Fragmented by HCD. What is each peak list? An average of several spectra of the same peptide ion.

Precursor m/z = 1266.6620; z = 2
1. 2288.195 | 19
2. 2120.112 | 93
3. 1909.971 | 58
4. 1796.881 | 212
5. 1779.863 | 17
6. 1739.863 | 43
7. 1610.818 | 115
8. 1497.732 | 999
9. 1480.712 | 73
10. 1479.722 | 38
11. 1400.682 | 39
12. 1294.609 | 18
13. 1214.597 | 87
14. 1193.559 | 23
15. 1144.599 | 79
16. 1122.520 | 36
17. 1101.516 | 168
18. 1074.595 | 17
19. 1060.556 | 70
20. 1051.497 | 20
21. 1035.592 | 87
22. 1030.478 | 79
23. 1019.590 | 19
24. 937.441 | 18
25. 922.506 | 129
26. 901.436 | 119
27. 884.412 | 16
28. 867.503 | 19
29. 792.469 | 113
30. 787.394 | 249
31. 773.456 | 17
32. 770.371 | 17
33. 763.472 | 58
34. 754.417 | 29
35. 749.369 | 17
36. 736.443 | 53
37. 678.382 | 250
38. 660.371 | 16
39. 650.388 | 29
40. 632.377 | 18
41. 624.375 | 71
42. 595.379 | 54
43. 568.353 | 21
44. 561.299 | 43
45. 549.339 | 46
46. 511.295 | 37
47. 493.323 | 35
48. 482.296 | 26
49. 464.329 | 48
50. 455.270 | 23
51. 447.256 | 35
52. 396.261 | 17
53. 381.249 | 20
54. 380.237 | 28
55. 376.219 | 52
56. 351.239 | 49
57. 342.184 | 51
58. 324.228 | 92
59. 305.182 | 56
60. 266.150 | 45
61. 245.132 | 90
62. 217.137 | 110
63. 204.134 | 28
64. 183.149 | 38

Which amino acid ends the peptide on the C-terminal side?
Lysine (K)

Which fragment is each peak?
204.134 -> y2; 305.182 -> y3; 376.219 -> y4; 447.256 -> y5; 561.299 -> y6; 787.394 -> y8; 901.436 -> y9; 1030.478 -> y10; 1101.516 -> y11; 1214.597 -> y12; 1400.682 -> y13; 1497.732 -> y14; 749.369 -> y14++; 1610.818 -> y15; 1739.863 -> y16; 1796.881 -> y17; 1909.971 -> y18; 2120.112 -> y20; 1060.556 -> y20++; 2288.195 -> y22; 1144.599 -> y22++; 245.132 -> b2; 342.184 -> b3; 736.443 -> b7; 922.506 -> b9; 1035.592 -> b10; 770.371 -> y8-NH3; 884.412 -> y9-NH3; 1479.722 -> y14-H2O; 1480.712 -> y14-NH3; 1779.863 -> y17-NH3; 217.137 -> a2; 266.150 -> internal-PAP; 324.228 -> internal-PLL; 381.249 -> internal-PLLG; 549.339 -> internal-PAPLLG

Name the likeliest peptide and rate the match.
MIPAPLLGEIPWLAENPENAATGK [99%]

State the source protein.
ATP-dependent dethiobiotin synthetase BioD 1 (bioD1, P13000), residues 195 to 218.